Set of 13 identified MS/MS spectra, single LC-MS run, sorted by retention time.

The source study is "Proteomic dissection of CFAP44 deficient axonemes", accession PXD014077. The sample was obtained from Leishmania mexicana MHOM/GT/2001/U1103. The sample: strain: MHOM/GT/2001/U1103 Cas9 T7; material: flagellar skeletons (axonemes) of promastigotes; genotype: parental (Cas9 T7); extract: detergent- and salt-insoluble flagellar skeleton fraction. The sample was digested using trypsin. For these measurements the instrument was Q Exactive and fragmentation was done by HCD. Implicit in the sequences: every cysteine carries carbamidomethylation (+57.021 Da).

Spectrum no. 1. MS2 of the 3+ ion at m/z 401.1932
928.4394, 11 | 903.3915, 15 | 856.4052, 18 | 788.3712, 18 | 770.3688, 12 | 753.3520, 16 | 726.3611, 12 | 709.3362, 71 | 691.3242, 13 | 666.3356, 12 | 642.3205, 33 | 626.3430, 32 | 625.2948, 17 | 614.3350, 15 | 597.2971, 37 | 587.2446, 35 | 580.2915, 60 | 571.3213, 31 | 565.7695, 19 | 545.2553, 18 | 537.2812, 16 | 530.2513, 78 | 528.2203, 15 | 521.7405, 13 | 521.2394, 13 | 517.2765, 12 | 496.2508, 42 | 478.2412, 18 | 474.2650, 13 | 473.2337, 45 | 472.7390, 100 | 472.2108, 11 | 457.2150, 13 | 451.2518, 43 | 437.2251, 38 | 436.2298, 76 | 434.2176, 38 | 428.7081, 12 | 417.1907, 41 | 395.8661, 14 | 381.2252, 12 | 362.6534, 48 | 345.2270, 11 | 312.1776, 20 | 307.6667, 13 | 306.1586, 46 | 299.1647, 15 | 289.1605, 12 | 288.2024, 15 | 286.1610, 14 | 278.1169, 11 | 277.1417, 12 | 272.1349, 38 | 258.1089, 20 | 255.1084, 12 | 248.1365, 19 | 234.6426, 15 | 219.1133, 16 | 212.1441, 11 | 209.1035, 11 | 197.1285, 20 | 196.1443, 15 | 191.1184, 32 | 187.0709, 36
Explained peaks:
  234.64 y(3)²⁺ +HRR
  299.16 y(4)²⁺ +E
  726.36 y(5) +E
  437.23 y(6)²⁺ +F
  472.74 y(7)²⁺ +A
  530.25 y(8)²⁺ +D
  565.77 y(9)²⁺ +A
  258.11 b(3) +AAD
  451.25 y(3)-NH3
  580.29 y(4)-NH3
  709.34 y(5)-NH3
  856.41 y(6)-NH3
  428.71 y(6)-NH3²⁺
  521.24 y(8)-H2O²⁺
  521.74 y(8)-NH3²⁺
  587.24 b(6)-H2O
Call: AADAFEEHRR, 90%
Formula: C50H76N18O17 | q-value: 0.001

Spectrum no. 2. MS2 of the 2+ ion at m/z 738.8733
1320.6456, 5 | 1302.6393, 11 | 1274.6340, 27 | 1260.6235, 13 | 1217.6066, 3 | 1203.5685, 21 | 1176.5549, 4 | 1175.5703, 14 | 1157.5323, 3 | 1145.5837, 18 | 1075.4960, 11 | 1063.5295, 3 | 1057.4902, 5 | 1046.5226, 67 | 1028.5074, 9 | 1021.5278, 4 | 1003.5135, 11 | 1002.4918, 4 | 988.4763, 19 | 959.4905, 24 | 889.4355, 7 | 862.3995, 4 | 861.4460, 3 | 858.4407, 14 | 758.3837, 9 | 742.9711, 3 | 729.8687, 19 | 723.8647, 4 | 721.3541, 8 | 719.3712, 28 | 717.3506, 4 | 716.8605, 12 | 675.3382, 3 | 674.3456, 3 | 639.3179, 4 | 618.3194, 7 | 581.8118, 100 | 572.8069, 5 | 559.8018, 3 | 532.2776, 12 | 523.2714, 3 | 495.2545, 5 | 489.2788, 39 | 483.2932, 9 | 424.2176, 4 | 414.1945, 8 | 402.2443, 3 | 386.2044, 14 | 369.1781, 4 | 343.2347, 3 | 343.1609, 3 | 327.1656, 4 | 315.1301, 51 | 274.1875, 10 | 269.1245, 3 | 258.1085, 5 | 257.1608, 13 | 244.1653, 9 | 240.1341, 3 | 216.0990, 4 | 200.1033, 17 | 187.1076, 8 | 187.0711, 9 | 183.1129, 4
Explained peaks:
  274.19 y(2) +VR
  402.24 y(3) +Q
  489.28 y(4) +S
  618.32 y(5) +E
  719.37 y(6) +T
  1063.53 y(9) +STR
  532.28 y(9)²⁺
  581.81 y(10)²⁺ +V
  639.32 y(11)²⁺ +D
  200.10 b(3) +GAA
  315.13 b(4) +D
  414.19 b(5) +V
  758.38 b(8) +STR
  988.48 b(10) +TE
  1075.50 b(11) +S
  1203.57 b(12) +Q
  1302.64 b(13) +V
  257.16 y(2)-NH3
  858.44 y(7)-NH3
  959.49 y(8)-NH3
  1046.52 y(9)-NH3
  523.27 y(9)-H2O²⁺
  1145.58 y(10)-NH3
  572.81 y(10)-H2O²⁺
  1260.62 y(11)-NH3
  1057.49 b(11)-H2O
  386.20 a(5)
  1175.57 a(12)
  1274.63 a(13)
  729.87 prec-H2O²⁺
  187.07 AD internal
  187.11 VS internal
  216.10 SQ internal
  258.11 AAD internal
Call: GAADVSTRTESQVR, 99%
Formula: C58H101N21O24 | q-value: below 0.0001

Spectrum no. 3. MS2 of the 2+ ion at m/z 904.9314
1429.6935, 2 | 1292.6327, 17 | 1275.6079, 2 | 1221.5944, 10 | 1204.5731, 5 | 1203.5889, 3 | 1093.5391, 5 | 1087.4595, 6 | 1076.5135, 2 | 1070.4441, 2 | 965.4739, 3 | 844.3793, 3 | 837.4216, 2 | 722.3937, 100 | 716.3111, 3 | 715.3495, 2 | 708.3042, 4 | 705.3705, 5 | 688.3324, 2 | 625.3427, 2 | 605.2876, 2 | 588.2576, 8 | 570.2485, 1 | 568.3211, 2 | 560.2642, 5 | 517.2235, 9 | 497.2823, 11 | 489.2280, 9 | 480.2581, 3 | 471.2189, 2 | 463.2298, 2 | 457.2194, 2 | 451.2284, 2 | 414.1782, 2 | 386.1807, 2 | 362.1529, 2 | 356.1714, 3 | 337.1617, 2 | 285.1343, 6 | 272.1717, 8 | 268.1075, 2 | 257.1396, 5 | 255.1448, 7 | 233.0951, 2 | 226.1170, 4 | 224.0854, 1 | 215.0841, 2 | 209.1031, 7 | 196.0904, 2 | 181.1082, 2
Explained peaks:
  272.17 y(2) +PR
  497.28 y(4) +PQ
  568.32 y(5) +A
  625.34 y(6) +G
  722.39 y(7) +P
  837.42 y(8) +D
  965.47 y(9) +Q
  1093.54 y(10) +Q
  1221.59 y(11) +Q
  1292.63 y(12) +A
  1429.69 y(13) +H
  715.35 y(13)²⁺
  233.10 b(2) +MT
  517.22 b(4) +FH
  588.26 b(5) +A
  716.31 b(6) +Q
  844.38 b(7) +Q
  1087.46 b(9) +QD
  255.14 y(2)-NH3
  480.26 y(4)-NH3
  705.37 y(7)-NH3
  1076.51 y(10)-NH3
  1203.59 y(11)-H2O
  1204.57 y(11)-NH3
  1275.61 y(12)-NH3
  215.08 b(2)-H2O
  362.15 b(3)-H2O
  570.25 b(5)-H2O
  1070.44 b(9)-NH3
  489.23 a(4)
  560.26 a(5)
  181.11 HA-CO internal
  209.10 HA internal
  226.12 PQ internal
  257.14 FH-CO internal
  285.13 FH internal
  337.16 HAQ internal
  356.17 FHA internal
  386.18 TFH internal
  451.23 PGAPQ internal
  457.22 TFHA internal
Call: MTFHAQQQDPGAPQPR, 99%
Formula: C77H117N25O24S | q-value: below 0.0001

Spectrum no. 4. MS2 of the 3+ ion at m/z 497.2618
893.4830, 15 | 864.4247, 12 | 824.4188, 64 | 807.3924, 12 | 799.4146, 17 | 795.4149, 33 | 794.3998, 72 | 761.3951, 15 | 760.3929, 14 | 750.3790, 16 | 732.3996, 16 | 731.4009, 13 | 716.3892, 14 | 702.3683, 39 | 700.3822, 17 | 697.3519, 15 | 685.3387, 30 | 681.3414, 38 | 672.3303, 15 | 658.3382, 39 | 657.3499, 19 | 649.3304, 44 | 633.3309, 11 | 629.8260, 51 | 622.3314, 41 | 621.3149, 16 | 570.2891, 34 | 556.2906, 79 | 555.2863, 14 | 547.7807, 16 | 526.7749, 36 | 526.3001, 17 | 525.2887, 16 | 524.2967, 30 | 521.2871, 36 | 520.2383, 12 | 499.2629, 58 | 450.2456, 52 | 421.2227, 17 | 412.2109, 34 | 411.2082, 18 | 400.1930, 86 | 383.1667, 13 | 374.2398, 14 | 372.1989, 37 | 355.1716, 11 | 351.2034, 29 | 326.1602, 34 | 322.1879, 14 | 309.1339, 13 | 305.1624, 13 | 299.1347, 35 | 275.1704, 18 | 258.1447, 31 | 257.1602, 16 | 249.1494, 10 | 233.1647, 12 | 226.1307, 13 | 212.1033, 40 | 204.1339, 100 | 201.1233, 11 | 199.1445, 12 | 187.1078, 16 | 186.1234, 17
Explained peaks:
  204.13 y(2) +GK
  351.20 y(3) +F
  649.33 y(6) +PNS
  400.19 b(3) +RNE
  499.26 b(4) +V
  685.34 b(5) +W
  421.22 b(6)²⁺ +R
  526.77 b(8)²⁺ +PN
  570.29 b(9)²⁺ +S
  672.33 b(11)²⁺ +FG
  186.12 y(2)-H2O
  187.11 y(2)-NH3
  658.34 y(11)-H2O²⁺
  383.17 b(3)-NH3
  824.42 b(6)-NH3
  372.20 a(3)
  657.35 a(5)
  299.13 PNS internal
Call: RNEVWRPNSFGK, 99%
Formula: C66H100N22O18 | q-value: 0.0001

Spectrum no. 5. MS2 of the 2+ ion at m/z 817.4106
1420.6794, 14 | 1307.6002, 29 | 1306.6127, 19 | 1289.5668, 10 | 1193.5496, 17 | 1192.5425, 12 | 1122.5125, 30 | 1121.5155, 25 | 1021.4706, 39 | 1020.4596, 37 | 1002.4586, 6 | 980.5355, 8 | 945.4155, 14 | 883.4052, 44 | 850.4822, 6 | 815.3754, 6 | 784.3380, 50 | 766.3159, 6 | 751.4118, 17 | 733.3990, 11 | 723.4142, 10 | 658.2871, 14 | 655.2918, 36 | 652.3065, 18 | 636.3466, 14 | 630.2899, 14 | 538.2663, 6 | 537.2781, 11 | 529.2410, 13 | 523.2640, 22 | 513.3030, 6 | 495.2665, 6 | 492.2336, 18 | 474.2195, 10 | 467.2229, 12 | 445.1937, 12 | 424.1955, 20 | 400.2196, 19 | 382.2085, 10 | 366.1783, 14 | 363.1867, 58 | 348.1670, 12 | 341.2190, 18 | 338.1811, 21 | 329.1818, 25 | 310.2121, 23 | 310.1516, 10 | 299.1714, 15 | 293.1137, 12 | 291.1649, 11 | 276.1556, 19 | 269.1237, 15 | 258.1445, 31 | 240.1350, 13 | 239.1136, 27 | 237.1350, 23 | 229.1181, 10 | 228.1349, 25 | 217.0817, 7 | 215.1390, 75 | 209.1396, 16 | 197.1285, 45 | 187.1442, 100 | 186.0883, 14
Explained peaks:
  276.16 y(2) +EK
  363.19 y(3) +S
  492.23 y(4) +E
  655.29 y(5) +Y
  784.34 y(6) +E
  883.41 y(7) +V
  1020.46 y(8) +H
  1121.52 y(9) +T
  1192.54 y(10) +A
  1306.61 y(11) +N
  215.14 b(2) +IT
  513.30 b(5) +INA
  751.41 b(7) +TH
  850.48 b(8) +V
  258.14 y(2)-H2O
  474.22 y(4)-H2O
  766.32 y(6)-H2O
  1002.46 y(8)-H2O
  1289.57 y(11)-NH3
  197.13 b(2)-H2O
  310.21 b(3)-H2O
  733.40 b(7)-H2O
  187.14 a(2)
  723.41 a(7)
  186.09 NA internal
  209.14 HV-CO internal
  217.08 ES internal
  228.13 IN internal
  229.12 VE internal
  237.14 HV internal
  239.11 TH internal
  293.11 EY internal
  299.17 INA internal
  310.15 ATH internal
  329.18 TIN internal
  338.18 THV internal
  348.17 HVE-H2O internal
  366.18 HVE internal
  400.22 TINA internal
  424.20 NATH internal
  467.22 THVE internal
  529.24 HVEY internal
  1021.47 y(8)+i
  1122.51 y(9)+i
  1193.55 y(10)+i
Call: ITINATHVEYESEK, 99%
Formula: C71H112N18O26 | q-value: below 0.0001

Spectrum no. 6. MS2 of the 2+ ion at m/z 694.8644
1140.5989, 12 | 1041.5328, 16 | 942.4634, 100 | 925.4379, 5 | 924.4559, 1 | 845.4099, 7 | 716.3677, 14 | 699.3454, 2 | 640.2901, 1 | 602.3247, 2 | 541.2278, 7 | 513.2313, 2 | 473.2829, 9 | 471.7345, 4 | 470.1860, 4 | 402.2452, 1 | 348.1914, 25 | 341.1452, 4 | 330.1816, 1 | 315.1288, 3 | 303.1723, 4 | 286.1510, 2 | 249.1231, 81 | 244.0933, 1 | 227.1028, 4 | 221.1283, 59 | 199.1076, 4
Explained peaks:
  402.25 y(3) +VQR
  473.28 y(4) +A
  602.32 y(5) +E
  716.37 y(6) +N
  845.41 y(7) +E
  942.46 y(8) +P
  471.73 y(8)²⁺
  1041.53 y(9) +V
  1140.60 y(10) +V
  249.12 b(2) +TF
  348.19 b(3) +V
  286.15 y(2)-NH3
  699.35 y(6)-NH3
  924.46 y(8)-H2O
  925.44 y(8)-NH3
  330.18 b(3)-H2O
  221.13 a(2)
  199.11 PE-CO internal
  227.10 PE internal
  244.09 EN internal
  315.13 NEA internal
  341.15 PEN internal
  470.19 PENE internal
  541.23 PENEA internal
  640.29 PENEAV internal
Call: TFVVPENEAVQR, 99%
Formula: C61H97N17O20 | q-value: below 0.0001

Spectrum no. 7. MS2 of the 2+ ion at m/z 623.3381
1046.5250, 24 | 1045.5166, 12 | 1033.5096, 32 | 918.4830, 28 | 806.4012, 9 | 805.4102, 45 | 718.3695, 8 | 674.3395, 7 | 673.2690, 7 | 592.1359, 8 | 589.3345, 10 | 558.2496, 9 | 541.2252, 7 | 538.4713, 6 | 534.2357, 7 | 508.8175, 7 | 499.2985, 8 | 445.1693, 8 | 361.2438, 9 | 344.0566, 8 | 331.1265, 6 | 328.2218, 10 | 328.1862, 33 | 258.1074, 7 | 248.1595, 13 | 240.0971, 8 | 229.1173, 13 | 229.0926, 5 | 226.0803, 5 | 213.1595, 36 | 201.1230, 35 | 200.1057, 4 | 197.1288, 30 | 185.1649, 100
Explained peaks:
  248.16 y(2) +TK
  361.24 y(3) +I
  589.33 y(5) +NN
  718.37 y(6) +E
  805.41 y(7) +S
  918.48 y(8) +L
  1033.51 y(9) +D
  213.16 b(2) +VL
  328.19 b(3) +D
  185.16 a(2)
  201.12 LS internal
  229.09 NN internal
  229.12 LD internal
  331.13 SEN internal
  445.17 SENN internal
Call: VLDLSENNITK, 99%
Formula: C53H92N14O20 | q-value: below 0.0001

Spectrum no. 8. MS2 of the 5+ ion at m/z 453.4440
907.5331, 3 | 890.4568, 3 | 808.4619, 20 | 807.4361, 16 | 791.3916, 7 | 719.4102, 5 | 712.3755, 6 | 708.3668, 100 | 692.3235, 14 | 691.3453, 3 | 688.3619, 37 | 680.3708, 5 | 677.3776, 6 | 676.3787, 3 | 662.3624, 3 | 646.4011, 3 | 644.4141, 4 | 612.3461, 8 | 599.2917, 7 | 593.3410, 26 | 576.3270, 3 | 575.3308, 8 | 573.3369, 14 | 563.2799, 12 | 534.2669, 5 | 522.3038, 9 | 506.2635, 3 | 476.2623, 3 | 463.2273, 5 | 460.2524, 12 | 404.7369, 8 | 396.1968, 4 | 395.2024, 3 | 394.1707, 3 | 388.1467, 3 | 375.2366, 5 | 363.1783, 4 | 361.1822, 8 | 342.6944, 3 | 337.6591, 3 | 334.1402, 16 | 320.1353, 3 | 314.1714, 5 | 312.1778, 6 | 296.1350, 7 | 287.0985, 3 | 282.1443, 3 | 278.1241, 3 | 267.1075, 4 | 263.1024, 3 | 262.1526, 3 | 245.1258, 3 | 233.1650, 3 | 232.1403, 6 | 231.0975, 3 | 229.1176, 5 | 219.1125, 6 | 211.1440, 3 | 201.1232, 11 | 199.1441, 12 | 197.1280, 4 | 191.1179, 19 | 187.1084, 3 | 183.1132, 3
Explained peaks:
  312.18 y(2) +HR
  506.26 y(4) +GH
  563.28 y(5) +G
  282.14 y(5)²⁺
  692.32 y(6) +E
  791.39 y(7) +V
  396.20 y(7)²⁺
  890.46 y(8) +V
  337.66 y(6)-H2O²⁺
Call: GLVTPQHLVPTTEVVEGGHHR, 90%
Formula: C99H159N31O30 | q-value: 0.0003

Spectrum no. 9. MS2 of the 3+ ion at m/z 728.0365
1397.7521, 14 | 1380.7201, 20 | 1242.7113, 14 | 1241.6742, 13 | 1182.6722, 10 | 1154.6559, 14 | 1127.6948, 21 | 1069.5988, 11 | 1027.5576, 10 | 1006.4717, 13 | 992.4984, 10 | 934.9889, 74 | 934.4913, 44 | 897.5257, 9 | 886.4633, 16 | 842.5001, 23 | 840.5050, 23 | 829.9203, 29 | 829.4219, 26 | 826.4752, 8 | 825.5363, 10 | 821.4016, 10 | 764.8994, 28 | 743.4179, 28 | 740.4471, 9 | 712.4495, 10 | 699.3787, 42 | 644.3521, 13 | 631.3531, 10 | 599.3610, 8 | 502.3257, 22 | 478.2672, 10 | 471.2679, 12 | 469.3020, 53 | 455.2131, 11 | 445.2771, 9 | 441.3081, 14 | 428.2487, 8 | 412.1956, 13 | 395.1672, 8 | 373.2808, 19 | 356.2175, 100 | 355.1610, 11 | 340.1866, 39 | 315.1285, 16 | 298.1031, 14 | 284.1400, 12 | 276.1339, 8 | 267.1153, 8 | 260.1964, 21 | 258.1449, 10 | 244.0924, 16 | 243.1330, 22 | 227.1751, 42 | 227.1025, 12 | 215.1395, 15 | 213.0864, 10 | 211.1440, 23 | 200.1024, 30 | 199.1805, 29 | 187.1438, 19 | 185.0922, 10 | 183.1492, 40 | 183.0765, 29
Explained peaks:
  1397.75 y(12)
  699.38 y(12)²⁺
  764.90 y(13)²⁺ +M
  829.42 y(14)²⁺ +E
  934.49 y(16)²⁺ +PI
  200.10 b(2) +AQ
  315.13 b(3) +D
  897.53 y(8)-NH3
  1380.72 y(12)-NH3
  183.08 b(2)-NH3
  298.10 b(3)-NH3
  340.19 PIE internal
  355.16 PEQ internal
  455.21 DPIE internal
  829.92 y(14)²⁺+i
  934.99 y(16)²⁺+i
Call: AQDPIEMPEQEAALQSLRR, 90%
Formula: C91H152N28O32S | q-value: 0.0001

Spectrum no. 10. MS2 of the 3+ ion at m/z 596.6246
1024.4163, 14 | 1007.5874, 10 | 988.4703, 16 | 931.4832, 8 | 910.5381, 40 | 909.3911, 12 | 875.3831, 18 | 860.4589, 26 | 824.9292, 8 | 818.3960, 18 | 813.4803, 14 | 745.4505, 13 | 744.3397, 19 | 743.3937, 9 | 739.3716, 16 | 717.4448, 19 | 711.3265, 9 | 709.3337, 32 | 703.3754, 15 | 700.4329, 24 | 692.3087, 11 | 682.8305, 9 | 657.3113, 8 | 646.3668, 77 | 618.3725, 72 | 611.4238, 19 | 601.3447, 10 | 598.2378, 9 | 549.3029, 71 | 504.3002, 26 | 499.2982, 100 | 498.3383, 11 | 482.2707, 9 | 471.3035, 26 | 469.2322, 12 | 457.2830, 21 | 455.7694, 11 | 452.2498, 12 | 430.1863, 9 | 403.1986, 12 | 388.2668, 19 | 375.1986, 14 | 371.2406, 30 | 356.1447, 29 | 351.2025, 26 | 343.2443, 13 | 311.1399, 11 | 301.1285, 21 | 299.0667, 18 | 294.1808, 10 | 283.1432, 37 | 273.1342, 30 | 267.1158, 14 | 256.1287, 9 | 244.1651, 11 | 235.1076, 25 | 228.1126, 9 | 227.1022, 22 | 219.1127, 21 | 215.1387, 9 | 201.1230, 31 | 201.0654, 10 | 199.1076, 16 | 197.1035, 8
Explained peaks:
  657.31 y(6)
  744.34 y(7) +S
  875.38 y(8) +M
  988.47 y(9) +L
  201.12 b(2) +TV
Call: TVMPEEILMSGGHQMK, 90%
Formula: C75H126N20O24S3 | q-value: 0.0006

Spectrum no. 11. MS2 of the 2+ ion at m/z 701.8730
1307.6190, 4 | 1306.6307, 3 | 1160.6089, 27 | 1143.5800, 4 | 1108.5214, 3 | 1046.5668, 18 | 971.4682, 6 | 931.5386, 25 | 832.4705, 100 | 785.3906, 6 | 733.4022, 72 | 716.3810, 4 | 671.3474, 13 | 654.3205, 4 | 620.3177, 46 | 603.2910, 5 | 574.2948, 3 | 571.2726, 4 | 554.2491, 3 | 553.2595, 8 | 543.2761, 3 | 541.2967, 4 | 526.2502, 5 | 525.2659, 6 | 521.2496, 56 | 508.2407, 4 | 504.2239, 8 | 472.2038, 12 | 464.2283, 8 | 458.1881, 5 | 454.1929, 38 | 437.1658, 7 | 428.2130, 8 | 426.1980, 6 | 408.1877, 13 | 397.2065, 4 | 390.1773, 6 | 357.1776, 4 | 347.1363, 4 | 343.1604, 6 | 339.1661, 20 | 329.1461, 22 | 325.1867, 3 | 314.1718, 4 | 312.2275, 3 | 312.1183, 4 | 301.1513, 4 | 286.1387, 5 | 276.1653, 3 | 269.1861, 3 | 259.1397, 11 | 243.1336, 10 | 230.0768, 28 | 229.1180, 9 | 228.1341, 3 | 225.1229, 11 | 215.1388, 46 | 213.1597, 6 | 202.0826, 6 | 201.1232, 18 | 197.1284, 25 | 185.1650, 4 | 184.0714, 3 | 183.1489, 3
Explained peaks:
  276.17 y(2) +TR
  464.23 y(4) +GM
  521.25 y(5) +G
  620.32 y(6) +V
  733.40 y(7) +L
  832.47 y(8) +V
  931.54 y(9) +V
  1046.57 y(10) +D
  1160.61 y(11) +N
  243.13 b(2) +EI
  357.18 b(3) +N
  472.20 b(4) +D
  571.27 b(5) +V
  259.14 y(2)-NH3
  390.18 y(3)-NH3
  504.22 y(5)-NH3
  603.29 y(6)-NH3
  716.38 y(7)-NH3
  1143.58 y(11)-NH3
  225.12 b(2)-H2O
  339.17 b(3)-H2O
  454.19 b(4)-H2O
  553.26 b(5)-H2O
  554.25 b(5)-NH3
  215.14 a(2)
  543.28 a(5)
  185.17 VL-CO internal
  202.08 ND-CO internal
  213.16 VL internal
  228.13 IN internal
  230.08 ND internal
  312.23 VVL internal
  314.17 DVV internal
  329.15 NDV internal
  343.16 IND internal
  347.14 GGMT internal
  428.21 NDVV internal
Call: EINDVVLVGGMTR, 99%
Formula: C59H103N17O20S | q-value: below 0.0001
Probable co-eluting peptide: DLGADPLNPTHWNPPSSAGR [z=3] - b(2) 229.12, b(3) 286.14, y(6) 574.29, y(7) 671.35, y(8) 785.39, y(9) 971.47, y(10) 1108.52, y(12) 1306.63

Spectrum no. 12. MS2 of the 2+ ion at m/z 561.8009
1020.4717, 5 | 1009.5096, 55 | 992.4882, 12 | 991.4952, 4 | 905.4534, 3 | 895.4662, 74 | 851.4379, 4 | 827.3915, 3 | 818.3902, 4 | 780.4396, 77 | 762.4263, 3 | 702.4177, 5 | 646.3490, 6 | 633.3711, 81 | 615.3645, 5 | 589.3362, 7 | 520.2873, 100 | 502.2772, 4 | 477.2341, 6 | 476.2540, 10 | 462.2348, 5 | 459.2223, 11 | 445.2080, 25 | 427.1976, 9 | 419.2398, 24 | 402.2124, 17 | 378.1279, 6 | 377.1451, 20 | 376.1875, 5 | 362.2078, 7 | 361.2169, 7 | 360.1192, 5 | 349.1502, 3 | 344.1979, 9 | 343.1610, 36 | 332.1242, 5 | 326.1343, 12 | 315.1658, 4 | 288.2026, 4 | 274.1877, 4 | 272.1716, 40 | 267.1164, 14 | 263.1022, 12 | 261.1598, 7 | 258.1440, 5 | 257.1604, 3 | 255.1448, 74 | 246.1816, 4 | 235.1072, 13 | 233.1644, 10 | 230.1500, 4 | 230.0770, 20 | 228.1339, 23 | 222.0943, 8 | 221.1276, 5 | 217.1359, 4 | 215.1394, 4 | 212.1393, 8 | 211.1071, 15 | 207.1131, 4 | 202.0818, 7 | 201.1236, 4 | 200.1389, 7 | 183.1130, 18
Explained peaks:
  272.17 y(2) +PR
  419.24 y(3) +F
  520.29 y(4) +T
  633.37 y(5) +I
  780.44 y(6) +F
  895.47 y(7) +D
  1009.51 y(8) +N
  228.13 b(2) +IN
  343.16 b(3) +D
  255.14 y(2)-NH3
  402.21 y(3)-NH3
  502.28 y(4)-H2O
  615.36 y(5)-H2O
  762.43 y(6)-H2O
  991.50 y(8)-H2O
  992.49 y(8)-NH3
  211.11 b(2)-NH3
  326.13 b(3)-NH3
  200.14 a(2)
  315.17 a(3)
  202.08 ND-CO internal
  215.14 IT internal
  230.08 ND internal
  233.16 FI-CO internal
  235.11 DF-CO internal
  261.16 FI internal
  263.10 DF internal
  344.20 FIT-H2O internal
  362.21 FIT internal
  376.19 DFI internal
  377.15 NDF internal
  477.23 DFIT internal
Call: INDFITFPR, 99%
Formula: C53H79N13O14 | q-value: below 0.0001

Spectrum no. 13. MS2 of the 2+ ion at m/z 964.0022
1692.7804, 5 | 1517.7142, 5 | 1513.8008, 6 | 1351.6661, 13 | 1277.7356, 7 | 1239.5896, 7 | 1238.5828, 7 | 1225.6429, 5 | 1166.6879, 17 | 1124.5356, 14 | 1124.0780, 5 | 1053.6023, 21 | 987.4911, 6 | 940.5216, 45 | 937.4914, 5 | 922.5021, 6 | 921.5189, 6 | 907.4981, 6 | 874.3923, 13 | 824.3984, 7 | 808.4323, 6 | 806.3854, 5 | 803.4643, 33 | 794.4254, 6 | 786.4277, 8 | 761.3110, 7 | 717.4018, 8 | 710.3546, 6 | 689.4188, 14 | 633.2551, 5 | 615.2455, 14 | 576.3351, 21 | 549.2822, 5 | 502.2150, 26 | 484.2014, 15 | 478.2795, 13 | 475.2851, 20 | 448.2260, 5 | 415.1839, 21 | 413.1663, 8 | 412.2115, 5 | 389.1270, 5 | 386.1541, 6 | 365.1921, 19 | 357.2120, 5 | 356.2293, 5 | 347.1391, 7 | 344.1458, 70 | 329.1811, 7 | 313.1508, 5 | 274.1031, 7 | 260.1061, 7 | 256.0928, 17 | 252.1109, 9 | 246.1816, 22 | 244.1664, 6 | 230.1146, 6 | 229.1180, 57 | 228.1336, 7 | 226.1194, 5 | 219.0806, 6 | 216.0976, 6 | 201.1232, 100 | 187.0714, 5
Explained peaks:
  246.18 y(2) +VK
  475.29 y(4) +TQ
  576.34 y(5) +T
  689.42 y(6) +L
  803.46 y(7) +N
  940.52 y(8) +H
  1053.60 y(9) +L
  1166.69 y(10) +L
  229.12 b(2) +DL
  344.15 b(3) +D
  415.18 b(4) +A
  502.22 b(5) +S
  633.26 b(6) +M
  761.31 b(7) +Q
  874.39 b(8) +L
  987.49 b(9) +L
  1124.54 b(10) +H
  1238.58 b(11) +N
  1351.67 b(12) +L
  356.23 y(3)-H2O
  357.21 y(3)-NH3
  786.43 y(7)-NH3
  922.50 y(8)-H2O
  1277.74 y(11)-NH3
  484.20 b(5)-H2O
  615.25 b(6)-H2O
  201.12 a(2)
  187.07 DA internal
  219.08 SM internal
  228.13 NL internal
  230.11 TQ internal
  252.11 HN internal
  256.09 DAS-H2O internal
  260.11 MQ internal
  274.10 DAS internal
  329.18 NLT internal
  347.14 SMQ internal
  365.19 LHN internal
  478.28 LLHN internal
  1239.59 b(11)+i
Call: DLDASMQLLHNLTTQVK, 99%
Formula: C82H139N23O28S | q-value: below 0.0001